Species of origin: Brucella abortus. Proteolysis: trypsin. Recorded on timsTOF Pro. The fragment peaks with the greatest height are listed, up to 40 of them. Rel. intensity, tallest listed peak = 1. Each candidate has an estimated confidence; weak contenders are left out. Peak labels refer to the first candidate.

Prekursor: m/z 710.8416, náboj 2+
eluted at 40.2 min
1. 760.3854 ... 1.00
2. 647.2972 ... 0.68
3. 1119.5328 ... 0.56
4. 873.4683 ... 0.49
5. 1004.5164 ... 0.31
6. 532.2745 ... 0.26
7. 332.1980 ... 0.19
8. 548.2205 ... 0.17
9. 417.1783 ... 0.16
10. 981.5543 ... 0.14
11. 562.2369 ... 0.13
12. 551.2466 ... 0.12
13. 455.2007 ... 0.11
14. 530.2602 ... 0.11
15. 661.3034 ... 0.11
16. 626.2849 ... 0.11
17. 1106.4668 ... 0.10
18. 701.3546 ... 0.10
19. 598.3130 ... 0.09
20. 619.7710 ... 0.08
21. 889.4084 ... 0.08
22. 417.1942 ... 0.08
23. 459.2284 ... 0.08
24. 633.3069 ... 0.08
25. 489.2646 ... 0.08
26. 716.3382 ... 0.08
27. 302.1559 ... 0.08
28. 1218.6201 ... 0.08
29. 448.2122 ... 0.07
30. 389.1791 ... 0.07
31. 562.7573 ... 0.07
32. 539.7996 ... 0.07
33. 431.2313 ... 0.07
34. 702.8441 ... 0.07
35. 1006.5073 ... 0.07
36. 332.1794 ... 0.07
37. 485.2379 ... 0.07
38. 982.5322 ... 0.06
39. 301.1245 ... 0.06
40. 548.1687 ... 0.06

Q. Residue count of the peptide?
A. The peptide has 13 residues.

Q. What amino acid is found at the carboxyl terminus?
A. Lysine (K)

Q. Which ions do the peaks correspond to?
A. 332.1980 is y3, 532.2745 is y5, 647.2972 is y6, 760.3854 is y7, 873.4683 is y8, 1004.5164 is y9, 1119.5328 is y10, 1218.6201 is y11, 302.1559 is b3, 417.1783 is b4, 548.2205 is b5, 661.3034 is b6, 889.4084 is b8, 633.3069 is a6, 459.2284 is VDMI internal

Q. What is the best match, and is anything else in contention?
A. AMVDMILDEAGQK
Confidence: high, 99%

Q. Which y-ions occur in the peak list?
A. y3, y5, y6, y7, y8, y9, y10 and y11.

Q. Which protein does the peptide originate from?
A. 6-phosphogluconate dehydrogenase, decarboxylating (gnd, Q579X5), residues 250 to 262.

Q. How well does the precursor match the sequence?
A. Theoretical m/z 710.8442; mass error -3.6 ppm.

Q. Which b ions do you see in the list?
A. b3, b4, b5, b6 and b8.